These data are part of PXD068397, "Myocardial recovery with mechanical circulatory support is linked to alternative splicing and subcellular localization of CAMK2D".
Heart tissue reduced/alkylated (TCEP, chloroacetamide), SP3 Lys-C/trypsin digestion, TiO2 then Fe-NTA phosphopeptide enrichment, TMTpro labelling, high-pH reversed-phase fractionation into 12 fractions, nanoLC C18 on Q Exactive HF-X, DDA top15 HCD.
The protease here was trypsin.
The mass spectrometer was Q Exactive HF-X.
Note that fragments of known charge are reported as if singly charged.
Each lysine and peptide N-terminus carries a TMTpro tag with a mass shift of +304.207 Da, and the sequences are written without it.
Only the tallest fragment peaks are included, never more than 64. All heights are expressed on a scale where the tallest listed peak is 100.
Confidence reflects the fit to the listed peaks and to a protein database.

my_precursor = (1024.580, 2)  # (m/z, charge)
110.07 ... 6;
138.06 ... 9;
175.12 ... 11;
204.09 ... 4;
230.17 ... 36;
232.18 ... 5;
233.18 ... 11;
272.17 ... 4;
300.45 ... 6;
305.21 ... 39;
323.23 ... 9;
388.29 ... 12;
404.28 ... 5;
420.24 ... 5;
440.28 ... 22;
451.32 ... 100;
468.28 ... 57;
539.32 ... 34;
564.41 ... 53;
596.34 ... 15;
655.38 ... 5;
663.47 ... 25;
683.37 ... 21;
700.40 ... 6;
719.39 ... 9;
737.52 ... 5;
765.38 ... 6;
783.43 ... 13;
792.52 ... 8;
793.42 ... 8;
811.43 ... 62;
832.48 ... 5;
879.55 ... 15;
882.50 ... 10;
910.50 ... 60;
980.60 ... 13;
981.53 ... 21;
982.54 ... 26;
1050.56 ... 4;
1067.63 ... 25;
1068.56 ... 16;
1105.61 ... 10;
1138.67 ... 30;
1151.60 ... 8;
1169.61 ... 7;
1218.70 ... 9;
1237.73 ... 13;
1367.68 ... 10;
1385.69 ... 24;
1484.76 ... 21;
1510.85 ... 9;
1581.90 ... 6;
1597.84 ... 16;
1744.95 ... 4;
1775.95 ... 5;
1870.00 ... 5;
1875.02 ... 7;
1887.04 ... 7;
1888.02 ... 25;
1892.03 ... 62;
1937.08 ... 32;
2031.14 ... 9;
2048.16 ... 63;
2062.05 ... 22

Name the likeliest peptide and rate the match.
- YAGSQVASTSEVLK, probability 99%

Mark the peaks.
305.21: intact tag
440.28: a1
451.32: y1
468.28: b1
539.32: b2
564.41: y2
596.34: b3
655.38: a4
663.47: y3
683.37: b4
783.43: a5
792.52: y4
793.42: b5-H2O
811.43: b5
879.55: y5
882.50: a6
910.50: b6
980.60: y6
981.53: b7
1050.56: b8-H2O
1067.63: y7
1068.56: b8
1138.67: y8
1151.60: b9-H2O
1169.61: b9
1237.73: y9
1367.68: b11-H2O
1385.69: b11
1484.76: b12
1597.84: b13
2048.16: precursor

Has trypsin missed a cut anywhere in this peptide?
The peptide contains none.

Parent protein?
von Willebrand factor (VWF, P04275), residues 1349 to 1362.